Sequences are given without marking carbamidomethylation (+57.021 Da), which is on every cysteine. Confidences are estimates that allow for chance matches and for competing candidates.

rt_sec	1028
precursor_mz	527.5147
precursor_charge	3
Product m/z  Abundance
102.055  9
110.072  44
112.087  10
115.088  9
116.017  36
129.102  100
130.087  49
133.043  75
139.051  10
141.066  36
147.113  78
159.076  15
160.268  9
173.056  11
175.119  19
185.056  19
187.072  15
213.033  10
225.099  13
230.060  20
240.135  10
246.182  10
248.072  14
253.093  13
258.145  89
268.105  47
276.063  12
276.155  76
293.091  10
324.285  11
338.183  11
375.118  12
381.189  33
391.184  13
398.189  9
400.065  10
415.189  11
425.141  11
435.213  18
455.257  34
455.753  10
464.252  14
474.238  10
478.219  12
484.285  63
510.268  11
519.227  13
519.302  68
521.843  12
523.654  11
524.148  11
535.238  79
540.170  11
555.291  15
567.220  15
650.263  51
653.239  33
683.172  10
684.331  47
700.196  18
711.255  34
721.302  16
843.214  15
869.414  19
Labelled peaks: 147.113 is y1 | 276.155 is y2 | 391.184 is y3 | 478.219 is y4 | 535.238 is y5 | 650.263 is y6 | 721.302 is y7 | 567.220 is y10²⁺ | 653.239 is y12²⁺ | 276.063 is b2 | 293.091 is b5²⁺ | 700.196 is b6 | 523.654 is b9²⁺ | 129.102 is y1-H2O | 130.087 is y1-NH3 | 258.145 is y2-H2O | 133.043 is a1 | 248.072 is a2 | 521.843 is p-NH3³⁺ | 159.076 is AD-CO internal | 173.056 is DG internal | 187.072 is AD internal | 225.099 is DH-CO internal | 253.093 is DH internal | 375.118 is DGSD internal | 425.141 is DGDH internal | 102.055 is imm. E | 110.072 is imm. H
Putative IDs: {"CDGDHDCADGSDEK": "99%"}
Modified residues: only the fixed ones
Elemental formula: C57H85N19O30S2
Precursor error: +4.5 ppm
Matched intensity: 55%
Species: Homo sapiens
Measured neutral mass: 1579.522 Da

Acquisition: This sample is of Homo sapiens origin. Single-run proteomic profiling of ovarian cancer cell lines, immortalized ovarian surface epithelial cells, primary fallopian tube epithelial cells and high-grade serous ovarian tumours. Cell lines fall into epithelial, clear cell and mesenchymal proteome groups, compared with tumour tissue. Conditions of this sample: material: cell line; strain: SNU119. Digestion: trypsin. Frag. method: HCD.